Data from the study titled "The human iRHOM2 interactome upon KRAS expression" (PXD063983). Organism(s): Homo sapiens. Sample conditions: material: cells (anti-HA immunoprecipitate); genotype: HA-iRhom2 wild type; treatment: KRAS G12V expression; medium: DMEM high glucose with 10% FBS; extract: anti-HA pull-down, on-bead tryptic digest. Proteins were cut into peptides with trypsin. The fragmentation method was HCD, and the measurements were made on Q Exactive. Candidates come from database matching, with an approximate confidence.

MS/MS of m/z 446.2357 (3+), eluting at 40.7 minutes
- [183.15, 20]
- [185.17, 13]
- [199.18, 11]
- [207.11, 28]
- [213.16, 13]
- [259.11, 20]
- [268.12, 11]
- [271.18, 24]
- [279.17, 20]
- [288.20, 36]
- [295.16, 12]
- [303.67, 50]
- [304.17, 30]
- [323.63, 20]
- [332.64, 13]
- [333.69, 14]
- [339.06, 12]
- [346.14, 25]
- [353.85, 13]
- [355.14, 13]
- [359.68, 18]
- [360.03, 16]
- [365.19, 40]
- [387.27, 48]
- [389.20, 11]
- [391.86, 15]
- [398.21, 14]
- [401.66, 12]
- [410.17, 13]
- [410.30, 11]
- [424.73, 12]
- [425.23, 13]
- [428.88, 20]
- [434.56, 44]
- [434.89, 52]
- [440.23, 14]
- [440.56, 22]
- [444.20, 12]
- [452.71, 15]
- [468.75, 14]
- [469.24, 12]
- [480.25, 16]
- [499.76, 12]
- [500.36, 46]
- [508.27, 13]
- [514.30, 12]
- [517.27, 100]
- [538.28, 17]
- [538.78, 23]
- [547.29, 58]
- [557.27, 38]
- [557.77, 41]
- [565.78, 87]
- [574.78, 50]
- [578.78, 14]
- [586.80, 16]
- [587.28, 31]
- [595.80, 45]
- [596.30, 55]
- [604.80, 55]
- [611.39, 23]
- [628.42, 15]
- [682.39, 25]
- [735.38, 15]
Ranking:
* KDGQIEQLVLR, carrying a calcium ion in place of two protons (+37.947 Da) at an undetermined site (probable, 90%)
Protein match: Inactive rhomboid protein 2 (RHBDF2, Q6PJF5)
Residues: 479-489
Taxon: Homo sapiens
Measured neutral mass: 1335.685 Da
Fragment annotation: 271.18 (y2-NH3), 288.20 (y2), 346.14 (b6-H2O++), 355.14 (b6++), 365.19 (y9+++), 387.27 (y3), 389.20 (y6-H2O++), 398.21 (y6++), 410.17 (b7-H2O++), 440.23 (p-H2O+++), 440.56 (p-NH3+++), 500.36 (y4), 538.28 (y9-H2O++), 538.78 (y9-NH3++), 547.29 (y9++), 595.80 (y10-H2O++), 596.30 (y10-NH3++), 604.80 (y10++), 611.39 (y5-NH3), 628.42 (y5)